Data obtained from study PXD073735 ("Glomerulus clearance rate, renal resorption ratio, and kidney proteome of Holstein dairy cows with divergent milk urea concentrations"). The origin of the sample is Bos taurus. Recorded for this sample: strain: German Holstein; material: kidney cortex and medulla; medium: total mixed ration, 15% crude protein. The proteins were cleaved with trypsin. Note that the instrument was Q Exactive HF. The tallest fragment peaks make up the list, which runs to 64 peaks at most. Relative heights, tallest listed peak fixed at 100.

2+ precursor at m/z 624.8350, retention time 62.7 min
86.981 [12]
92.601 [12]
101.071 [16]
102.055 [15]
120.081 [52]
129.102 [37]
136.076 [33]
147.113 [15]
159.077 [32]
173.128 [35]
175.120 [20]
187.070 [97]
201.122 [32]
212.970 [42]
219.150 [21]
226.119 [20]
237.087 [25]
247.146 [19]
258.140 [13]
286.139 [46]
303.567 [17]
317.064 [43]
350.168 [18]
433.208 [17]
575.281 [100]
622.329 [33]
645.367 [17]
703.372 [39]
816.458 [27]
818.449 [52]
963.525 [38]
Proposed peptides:
#1 GEVFIKPQLW[Dioxidation] 90%
Modified residues: dioxidation on W10
Chemical formula: C60H89N13O16
Share of listed intensity explained: 54%
Cleavages seen: 7 of 9
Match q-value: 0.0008
Species: Bos taurus
Neutral mass: 1247.655 Da
Order not shown by the fragments: G1-E2, P7-Q8
Peak labels:
86.981 [12] [unknown]
92.601 [12] [unknown]
101.071 [16] [imm Q]
102.055 [15] [imm E]
120.081 [52] [imm F]
129.102 [37] [unknown]
136.076 [33] [unknown]
147.113 [15] [unknown]
159.077 [32] [a2]
173.128 [35] [unknown]
175.120 [20] [unknown]
187.070 [97] [b2]
201.122 [32] [unknown]
212.970 [42] [unknown]
219.150 [21] [unknown]
226.119 [20] [internal PQ]
237.087 [25] [y1]
247.146 [19] [unknown]
258.140 [13] [unknown]
286.139 [46] [b3]
303.567 [17] [unknown]
317.064 [43] [unknown]
350.168 [18] [y2]
433.208 [17] [b4]
575.281 [100] [y4]
622.329 [33] [unknown]
645.367 [17] [unknown]
703.372 [39] [y5]
816.458 [27] [y6]
818.449 [52] [unknown]
963.525 [38] [y7]